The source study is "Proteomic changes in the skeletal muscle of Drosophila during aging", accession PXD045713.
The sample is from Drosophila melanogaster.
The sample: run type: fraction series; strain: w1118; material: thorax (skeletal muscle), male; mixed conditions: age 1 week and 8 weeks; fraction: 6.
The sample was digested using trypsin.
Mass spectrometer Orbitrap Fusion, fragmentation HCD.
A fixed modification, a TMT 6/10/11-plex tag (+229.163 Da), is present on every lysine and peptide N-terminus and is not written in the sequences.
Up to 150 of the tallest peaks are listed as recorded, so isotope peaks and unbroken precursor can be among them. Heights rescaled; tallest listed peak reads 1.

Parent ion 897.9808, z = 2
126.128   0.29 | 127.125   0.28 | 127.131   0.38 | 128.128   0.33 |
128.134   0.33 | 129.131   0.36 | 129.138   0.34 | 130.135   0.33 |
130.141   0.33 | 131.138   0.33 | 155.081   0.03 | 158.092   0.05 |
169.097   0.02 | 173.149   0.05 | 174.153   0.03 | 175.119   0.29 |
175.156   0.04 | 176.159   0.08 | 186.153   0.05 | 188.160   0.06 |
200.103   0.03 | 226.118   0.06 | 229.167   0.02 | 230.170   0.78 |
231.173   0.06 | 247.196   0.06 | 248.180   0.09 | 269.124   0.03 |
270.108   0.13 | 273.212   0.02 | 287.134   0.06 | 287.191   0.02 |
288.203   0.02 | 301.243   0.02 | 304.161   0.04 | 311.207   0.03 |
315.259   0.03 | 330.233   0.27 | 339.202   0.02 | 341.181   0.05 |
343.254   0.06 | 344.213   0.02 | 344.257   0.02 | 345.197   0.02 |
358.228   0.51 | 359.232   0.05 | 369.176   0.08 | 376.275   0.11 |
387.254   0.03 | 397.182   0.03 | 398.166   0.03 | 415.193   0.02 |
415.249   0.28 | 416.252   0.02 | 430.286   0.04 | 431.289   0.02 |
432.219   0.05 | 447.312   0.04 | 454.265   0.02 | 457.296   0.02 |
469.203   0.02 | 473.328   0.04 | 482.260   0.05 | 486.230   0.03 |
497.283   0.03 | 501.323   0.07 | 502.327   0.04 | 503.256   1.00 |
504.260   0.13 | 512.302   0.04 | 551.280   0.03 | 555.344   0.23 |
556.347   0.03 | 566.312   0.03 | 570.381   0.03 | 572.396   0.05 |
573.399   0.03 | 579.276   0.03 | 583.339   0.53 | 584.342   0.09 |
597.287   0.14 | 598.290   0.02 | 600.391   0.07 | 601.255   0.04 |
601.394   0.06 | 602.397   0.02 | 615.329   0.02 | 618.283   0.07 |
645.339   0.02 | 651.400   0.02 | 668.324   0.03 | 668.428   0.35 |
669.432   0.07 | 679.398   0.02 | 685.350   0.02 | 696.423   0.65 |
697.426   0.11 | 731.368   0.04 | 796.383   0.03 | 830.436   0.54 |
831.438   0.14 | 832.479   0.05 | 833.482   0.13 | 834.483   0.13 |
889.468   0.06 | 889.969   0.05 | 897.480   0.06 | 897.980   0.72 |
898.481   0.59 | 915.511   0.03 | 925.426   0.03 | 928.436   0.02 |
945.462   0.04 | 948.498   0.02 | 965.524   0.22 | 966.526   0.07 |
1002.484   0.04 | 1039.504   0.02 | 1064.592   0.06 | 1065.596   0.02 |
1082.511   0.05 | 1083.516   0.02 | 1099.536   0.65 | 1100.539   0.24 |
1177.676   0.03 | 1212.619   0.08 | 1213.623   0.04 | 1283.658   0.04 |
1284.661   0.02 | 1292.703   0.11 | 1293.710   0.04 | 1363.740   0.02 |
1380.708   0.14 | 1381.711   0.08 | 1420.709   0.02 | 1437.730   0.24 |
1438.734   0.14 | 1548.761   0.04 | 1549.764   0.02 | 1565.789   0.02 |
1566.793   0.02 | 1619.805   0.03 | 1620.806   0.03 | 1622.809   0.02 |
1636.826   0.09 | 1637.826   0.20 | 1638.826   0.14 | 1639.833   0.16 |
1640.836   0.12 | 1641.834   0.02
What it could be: {"QGPALPGDVLDAQER": "very high, 99%"}
Chemical formula: C74[13C]4H128N21[15N]O26
Matched intensity: 83%
Bond coverage: 14 of 14
Protein: HL01609p (Dmel\CG7191, Q9VLX6)
Observed mass: 1793.947 Da
Assigned peaks:
y1 175.119
y2 304.161
y3 432.219
y4 503.256
y5 618.283
y6 731.368
y7 830.436
y8 945.462
y9 1002.484
y10 1099.536
y11 1212.619
y12 1283.658
y13 1380.708
y14 1437.730
b1 358.228
b2 415.249
b3 512.302
b4 583.339
b5 696.423
b8 965.524
b9 1064.592
b10 1177.676
b11 1292.703
b12 1363.740
y1-NH3 158.092
y2-NH3 287.134
y3-NH3 415.193
y4-NH3 486.230
y5-NH3 601.255
y8-NH3 928.436
y10-NH3 1082.511
y14-NH3 1420.709
b4-NH3 566.312
b5-NH3 679.398
b7-H2O 832.479
b8-NH3 948.498
a1 330.233
a2 387.254
a4 555.344
a5 668.428
p-NH3++ 889.468
p++ 897.980
internal GP 155.081
internal PA 169.097
internal AQ 200.103
internal GPA 226.118
internal PGD 270.108
internal GPAL 339.202
internal PGDV 369.176
internal PGDVL 482.260
internal PALPGD 551.280
internal PGDVLD 597.287
cleaved tag 230.170
tag reporter 126.128
tag reporter 127.125
tag reporter 127.131
tag reporter 128.128
tag reporter 128.134
tag reporter 129.131
tag reporter 129.138
tag reporter 130.135
tag reporter 130.141
tag reporter 131.138
cleaved tag iso1 231.173
b1 iso1 359.232
b2 iso1 416.252
y4 iso1 504.260
a4 iso1 556.347
b4 iso1 584.342
internal PGDVLD iso1 598.290
a5 iso1 669.432
b5 iso1 697.426
y7 iso1 831.438
p-NH3++ iso1 889.969
p++ iso1 898.481
b8 iso1 966.526
b9 iso1 1065.596
y10-NH3 iso1 1083.516
y10 iso1 1100.539
y11 iso1 1213.623
y12 iso1 1284.661
b11 iso1 1293.710
y13 iso1 1381.711
y14 iso1 1438.734